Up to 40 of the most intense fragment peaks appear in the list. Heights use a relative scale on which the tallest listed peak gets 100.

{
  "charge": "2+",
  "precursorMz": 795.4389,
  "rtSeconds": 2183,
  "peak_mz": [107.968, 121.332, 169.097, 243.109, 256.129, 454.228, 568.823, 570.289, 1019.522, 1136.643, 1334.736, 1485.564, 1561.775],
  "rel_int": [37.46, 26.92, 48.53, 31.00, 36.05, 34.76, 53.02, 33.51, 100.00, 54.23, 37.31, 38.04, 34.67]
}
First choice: PASPTPVIVASHTANK
Confidence in the match: 80%
Not ruled out: another sequence or form (prob. 20%)
Precursor neutral mass: 1588.863 Da
Peaks accounted for: b2 169.097, b3 256.129, b5 454.228, y11(2+) 568.823, y5 570.289, y11 1136.643, y13 1334.736

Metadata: Sample species: Homo sapiens. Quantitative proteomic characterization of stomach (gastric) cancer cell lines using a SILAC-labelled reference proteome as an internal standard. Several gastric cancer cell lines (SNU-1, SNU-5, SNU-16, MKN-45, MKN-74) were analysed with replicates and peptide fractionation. Recorded for this sample: strain: MKN-74; material: cells; health: stomach cancer; fraction: fraction 7. Proteolytic enzyme: trypsin. Data were collected with HCD fragmentation on Q Exactive.